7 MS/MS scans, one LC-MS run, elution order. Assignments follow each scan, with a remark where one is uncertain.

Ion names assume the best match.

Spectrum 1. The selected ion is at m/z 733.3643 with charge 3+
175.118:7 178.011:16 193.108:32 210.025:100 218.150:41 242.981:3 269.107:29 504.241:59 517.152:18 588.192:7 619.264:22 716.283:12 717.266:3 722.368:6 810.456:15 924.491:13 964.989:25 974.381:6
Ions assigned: b2 269.107 | y17^2 964.989 | y7 810.456 | y8 924.491 | y1 175.118 | b8 974.381
Leading candidate: HMPEYC(+57.02)GVISVNPTTHAKR with an M+1 precursor
P(correct): 90%
Could also be: nothing close
Explained intensity: 23%
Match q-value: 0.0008
Protein: tRNA sulfurtransferase (thiI, Q88CY4)
Measured neutral mass: 2197.071 Da (M+1 peak)

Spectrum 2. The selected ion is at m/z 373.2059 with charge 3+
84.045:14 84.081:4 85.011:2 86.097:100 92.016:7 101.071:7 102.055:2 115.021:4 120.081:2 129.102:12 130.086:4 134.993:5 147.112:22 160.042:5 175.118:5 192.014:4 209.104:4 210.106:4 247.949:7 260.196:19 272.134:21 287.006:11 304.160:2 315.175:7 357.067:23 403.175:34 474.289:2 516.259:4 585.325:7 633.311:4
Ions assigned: immonium L/I 86.097 | b3 403.175 | y1 147.112 | b2 272.134 | y2 260.196 | immonium Q-NH3 84.045 | y1-H2O 129.102 | immonium Q 101.071 | y5-NH3 585.325 | y1-NH3 130.086 | immonium K-NH3 84.081 | b4 516.259 | y4 474.289
Leading candidate: RN(+0.98)MIQVDLK
P(correct): 99%
Could also be: nothing close
Precursor error: -0.2 ppm
Explained intensity: 72%
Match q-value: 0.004
Protein: Small ribosomal subunit protein uS5 (rpsE, Q88QL8)
Measured neutral mass: 1116.596 Da

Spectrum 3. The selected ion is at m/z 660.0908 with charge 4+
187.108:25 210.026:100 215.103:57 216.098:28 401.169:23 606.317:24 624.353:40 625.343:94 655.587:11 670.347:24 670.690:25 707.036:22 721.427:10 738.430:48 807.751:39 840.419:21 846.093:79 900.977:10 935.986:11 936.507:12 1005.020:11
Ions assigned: y5 625.343 | y23^3 846.093 | b2 215.103 | y6 738.430 | y11^2 624.353 | y22^3 807.751 | a2 187.108 | b4 401.169 | y17^2 935.986
Leading candidate: VDADVQHATSLNHSATHLLHEALR with an M+2 precursor
P(correct): 85%
Could also be: nothing close
Explained intensity: 58%
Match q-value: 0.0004
Protein: Alanine--tRNA ligase (alaS, Q88EI8)
Measured neutral mass: 2636.334 Da (M+2 peak)

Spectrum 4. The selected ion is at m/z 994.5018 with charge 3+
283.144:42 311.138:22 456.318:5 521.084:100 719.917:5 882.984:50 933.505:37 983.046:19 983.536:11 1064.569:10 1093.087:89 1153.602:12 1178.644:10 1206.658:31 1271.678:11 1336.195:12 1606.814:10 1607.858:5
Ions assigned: y20^2 1093.087 | y16^2 882.984 | a2 283.144 | y17^2 933.505 | y23^2 1206.658 | b2 311.138 | y18^2 983.046 | y19^2 1064.569 | y13^2 719.917
Leading candidate: YFEEGGIGYVTPDNPKIQQEVLVTAGR with an M+1 precursor
P(correct): 45%
Could also be: nothing close
Measured neutral mass: 2980.484 Da (M+1 peak)

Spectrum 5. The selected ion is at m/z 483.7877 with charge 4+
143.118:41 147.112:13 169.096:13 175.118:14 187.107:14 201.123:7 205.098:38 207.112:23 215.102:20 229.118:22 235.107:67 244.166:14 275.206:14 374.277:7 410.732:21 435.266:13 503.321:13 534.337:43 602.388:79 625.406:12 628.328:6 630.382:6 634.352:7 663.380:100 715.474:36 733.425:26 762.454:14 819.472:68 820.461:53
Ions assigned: y11-NH3^2 663.380 | y5 602.388 | b14-H2O^2 819.472 | y9-H2O^2 534.337 | y6 715.474 | int. VE 229.118 | b2 215.102 | a2 187.107 | y2 275.206 | y4 503.321 | y1 147.112 | y3 374.277 | int. VE-CO 201.123
Leading candidate: VDFLLKEEQIIVEVKK with an M+2 precursor
P(correct): 90%
Could also be: nothing close
Explained intensity: 54%
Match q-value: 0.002
Protein: DUF2321 domain-containing protein (PP_1932, Q88LJ9)
Measured neutral mass: 1931.122 Da (M+2 peak)

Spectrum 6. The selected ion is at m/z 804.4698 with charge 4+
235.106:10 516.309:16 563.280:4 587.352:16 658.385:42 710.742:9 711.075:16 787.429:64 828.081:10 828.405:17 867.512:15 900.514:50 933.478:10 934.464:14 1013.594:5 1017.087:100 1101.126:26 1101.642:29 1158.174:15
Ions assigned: b21^2 1017.087 | y8 787.429 | y9 900.514 | y7 658.385 | b23^2 1101.126 | y6 587.352 | y5 516.309 | b22^3+i 711.075 | b18^2 867.512 | b22^3 710.742 | y10 1013.594
Leading candidate: IADALVAAKRPLVVAGTSLADPALIEAAANIAK with an M+1 precursor
P(correct): 90%
Could also be: nothing close
Explained intensity: 76%
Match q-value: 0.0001
Protein: NADH-quinone oxidoreductase subunit G (nuoG, Q88FH2)
Measured neutral mass: 3213.850 Da (M+1 peak)

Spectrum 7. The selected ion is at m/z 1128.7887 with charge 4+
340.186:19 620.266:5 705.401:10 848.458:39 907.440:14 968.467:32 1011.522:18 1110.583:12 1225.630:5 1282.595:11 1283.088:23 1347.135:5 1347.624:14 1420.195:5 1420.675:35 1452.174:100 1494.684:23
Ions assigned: y25^2 1452.174 | y7 848.458 | y25^3 968.467 | y22^2+i 1283.088 | b14 1494.684 | int. PIE 340.186 | y8 1011.522 | y16^2 907.440 | y9 1110.583 | y22^2 1282.595 | b6 705.401 | y23^2 1347.135 | y10 1225.630
Leading candidate: IAPIFYNTMEDAGALPIEFDC(+57.02)TNLGM(+15.99)GDVIDVYPYKGEVR with an M+2 precursor
P(correct): 85%
Could also be: nothing close
Explained intensity: 84%
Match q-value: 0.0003
Protein: Aconitate hydratase B (acnB, Q88KF1)
Measured neutral mass: 4511.126 Da (M+2 peak)

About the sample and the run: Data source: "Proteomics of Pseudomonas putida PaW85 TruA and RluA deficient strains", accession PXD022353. The sample was prepared from Pseudomonas putida KT2440. Conditions of this sample: strain: PaW85 (KT2440 isogenic); material: whole cells; genotype: rluA deletion; medium: M9 glucose + casamino acids; time: mid-log phase. Protease for the digest: trypsin. The measurements were made on LTQ Orbitrap XL.